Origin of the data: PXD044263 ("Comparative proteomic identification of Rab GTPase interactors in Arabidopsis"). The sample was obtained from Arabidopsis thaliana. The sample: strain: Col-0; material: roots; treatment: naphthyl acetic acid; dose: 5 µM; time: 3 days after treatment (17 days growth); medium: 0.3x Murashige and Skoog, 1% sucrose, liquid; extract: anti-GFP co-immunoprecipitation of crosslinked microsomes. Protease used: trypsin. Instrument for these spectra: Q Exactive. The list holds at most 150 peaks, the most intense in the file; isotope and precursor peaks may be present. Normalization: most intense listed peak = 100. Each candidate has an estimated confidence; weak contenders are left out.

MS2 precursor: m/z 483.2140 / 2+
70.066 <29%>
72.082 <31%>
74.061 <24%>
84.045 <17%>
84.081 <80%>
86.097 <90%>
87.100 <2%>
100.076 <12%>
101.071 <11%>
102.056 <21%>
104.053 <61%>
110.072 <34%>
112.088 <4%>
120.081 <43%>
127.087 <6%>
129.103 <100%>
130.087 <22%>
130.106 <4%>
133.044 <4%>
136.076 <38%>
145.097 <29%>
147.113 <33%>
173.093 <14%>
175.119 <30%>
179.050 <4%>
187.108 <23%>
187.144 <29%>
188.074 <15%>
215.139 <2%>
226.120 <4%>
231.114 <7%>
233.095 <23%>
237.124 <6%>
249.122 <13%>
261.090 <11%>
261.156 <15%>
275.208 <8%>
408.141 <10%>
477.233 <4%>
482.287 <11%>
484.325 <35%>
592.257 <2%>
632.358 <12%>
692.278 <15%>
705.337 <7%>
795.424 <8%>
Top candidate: MELDSENK
P(correct): 98%
Molecular formula: C38H64N10O17S
Calculated monoisotopic mass: 964.4172 Da
Backbone bonds with an ion: 5 of 7
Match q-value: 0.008
Protein's organism: Arabidopsis thaliana
Observed mass: 964.413 Da
Peak annotations: 84.045 (imm(E-H2O)); 84.081 (imm(K-NH3)); 86.097 (imm(L/I)); 87.100 (imm(L/I) iso1); 102.056 (imm(E)); 104.053 (imm(M)); 129.103 (y1-H2O); 130.087 (y1-NH3); 130.106 (y1-H2O iso1); 147.113 (y1); 233.095 (a2); 261.090 (b2); 261.156 (y2); 477.233 (y4); 592.257 (y5); 705.337 (y6)